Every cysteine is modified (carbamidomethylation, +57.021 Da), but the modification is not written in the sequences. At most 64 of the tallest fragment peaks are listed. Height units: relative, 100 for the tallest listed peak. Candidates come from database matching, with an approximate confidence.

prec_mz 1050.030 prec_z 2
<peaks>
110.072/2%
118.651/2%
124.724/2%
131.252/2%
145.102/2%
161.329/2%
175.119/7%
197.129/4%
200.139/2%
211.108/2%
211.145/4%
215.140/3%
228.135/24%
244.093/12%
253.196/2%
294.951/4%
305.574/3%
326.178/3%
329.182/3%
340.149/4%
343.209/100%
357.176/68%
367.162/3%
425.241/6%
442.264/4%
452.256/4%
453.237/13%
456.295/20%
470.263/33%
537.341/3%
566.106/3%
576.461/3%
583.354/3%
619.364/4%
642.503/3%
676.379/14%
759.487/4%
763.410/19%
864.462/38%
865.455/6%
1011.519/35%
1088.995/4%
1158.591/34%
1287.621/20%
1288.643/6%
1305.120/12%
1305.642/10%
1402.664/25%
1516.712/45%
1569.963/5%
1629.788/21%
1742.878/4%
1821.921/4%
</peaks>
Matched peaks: [(175.119, "y1 +R"), (343.209, "y3 +PA"), (456.295, "y4 +I"), (619.364, "y5 +Y"), (676.379, "y6 +G"), (763.410, "y7 +S"), (864.462, "y8 +T"), (1011.519, "y9 +F"), (1158.591, "y10 +F"), (1287.621, "y11 +E"), (1402.664, "y12 +D"), (1516.712, "y13 +N"), (1629.788, "y14 +L"), (1742.878, "y15 +L"), (228.135, "b2 +IN"), (357.176, "b3 +E"), (470.263, "b4 +L"), (583.354, "b5 +L"), (326.178, "y3-NH3"), (211.108, "b2-NH3"), (340.149, "b3-NH3"), (452.256, "b4-H2O"), (453.237, "b4-NH3"), (200.139, "a2"), (329.182, "a3"), (442.264, "a4"), (211.145, "int. IP"), (244.093, "int. NE")]
Call: INELLNDEFFTSGYIPAR
Chance of being right: 0.99
Protein: Serine/threonine-protein kinase PLK1 (PLK1, P53350)
Protein positions: 296-313
Organism: Homo sapiens
Precursor neutral mass: 2098.045 Da

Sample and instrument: Species of origin: Homo sapiens. Fragmentation | HCD.